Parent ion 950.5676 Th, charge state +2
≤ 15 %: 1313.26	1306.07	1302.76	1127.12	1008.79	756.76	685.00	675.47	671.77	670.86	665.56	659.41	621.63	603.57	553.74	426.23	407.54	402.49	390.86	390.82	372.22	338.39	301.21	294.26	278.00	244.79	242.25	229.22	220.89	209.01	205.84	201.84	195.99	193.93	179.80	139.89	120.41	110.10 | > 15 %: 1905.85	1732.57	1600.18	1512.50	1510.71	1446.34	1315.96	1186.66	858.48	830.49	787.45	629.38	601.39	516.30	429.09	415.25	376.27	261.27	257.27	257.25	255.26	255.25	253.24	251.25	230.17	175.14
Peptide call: [TMT6plex]-ANTIASALSQIPQK[TMT6plex]
P(correct): 99%
Molecular formula: C78[13C]8H148N20[15N]2O25
Calculated monoisotopic mass: 1899.1195 Da
Precursor error: +0.6 ppm
Bonds covered: 9 of 13
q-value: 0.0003
Taxon: Cyprinodon variegatus
Precursor neutral mass: 1899.121 Da
Marked peaks: 376.27: y1 +K[TMT6plex], 601.39: y3 +PQ, 301.21: b1 +[TMT6plex]-A, 415.25: b2 +N, 516.30: b3 +T, 629.38: b4 +I, 787.45: b6 +AS, 858.48: b7 +A, 1186.66: b10 +LSQ, 830.49: a7, 230.17: tag ion

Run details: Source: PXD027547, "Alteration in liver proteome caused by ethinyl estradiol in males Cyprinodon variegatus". The specimen is from Cyprinodon variegatus. Sample details: run type: fraction series; material: liver; sex: male; TMT mix: 5 ethinyl estradiol 100 ng/L pools and 5 solvent control (DMSO) pools; time: 7 days exposure. Enzyme used for proteolysis: trypsin. Data were collected on LTQ Orbitrap Elite.